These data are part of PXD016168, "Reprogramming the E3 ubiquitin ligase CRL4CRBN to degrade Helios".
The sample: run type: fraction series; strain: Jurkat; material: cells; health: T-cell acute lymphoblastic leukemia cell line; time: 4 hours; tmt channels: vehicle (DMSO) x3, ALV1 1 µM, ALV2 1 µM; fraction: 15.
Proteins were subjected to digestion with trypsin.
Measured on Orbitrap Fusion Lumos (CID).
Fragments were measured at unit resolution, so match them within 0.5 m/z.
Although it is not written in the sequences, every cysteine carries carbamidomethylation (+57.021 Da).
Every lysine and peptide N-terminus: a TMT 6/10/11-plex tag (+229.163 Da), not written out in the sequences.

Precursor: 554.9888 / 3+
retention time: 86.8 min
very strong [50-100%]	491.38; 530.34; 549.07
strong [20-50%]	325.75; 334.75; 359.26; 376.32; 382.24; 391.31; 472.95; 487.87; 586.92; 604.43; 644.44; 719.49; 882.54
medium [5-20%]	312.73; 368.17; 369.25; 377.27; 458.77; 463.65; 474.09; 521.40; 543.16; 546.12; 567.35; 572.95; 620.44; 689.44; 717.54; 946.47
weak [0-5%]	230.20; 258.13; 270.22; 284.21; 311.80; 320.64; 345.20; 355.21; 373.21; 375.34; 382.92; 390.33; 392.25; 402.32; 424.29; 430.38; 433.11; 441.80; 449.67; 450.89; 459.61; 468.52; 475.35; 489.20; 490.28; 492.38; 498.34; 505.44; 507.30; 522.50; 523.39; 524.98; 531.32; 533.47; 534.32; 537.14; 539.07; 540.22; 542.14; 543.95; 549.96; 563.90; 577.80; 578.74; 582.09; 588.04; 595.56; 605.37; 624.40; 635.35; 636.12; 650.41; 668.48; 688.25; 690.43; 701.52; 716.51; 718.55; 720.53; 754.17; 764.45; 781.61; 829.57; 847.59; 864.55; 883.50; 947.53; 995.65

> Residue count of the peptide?
The peptide is 10 residues long.

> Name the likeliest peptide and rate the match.
ISHTLYDLDK
Confidence in the match: very strong
Other candidates: nothing close

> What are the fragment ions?
y1 (376.32); y2 (491.38); y3 (604.43); y4 (719.49); y5 (882.54); y5(2+) (441.80); y6 (995.65); b2 (430.38); b3 (567.35); b3(2+) (284.21); b4 (668.48); b4(2+) (334.75); b5 (781.61); b5(2+) (391.31); b6(2+) (472.95); b7(2+) (530.34); b8(2+) (586.92); b9(2+) (644.44); y1-NH3 (359.26); b4-H2O (650.41); b5-H2O(2+) (382.24); b7-H2O(2+) (521.40); y1 isotope (377.27); y2 isotope (492.38); y3 isotope (605.37); y4 isotope (720.53); y5 isotope (883.50)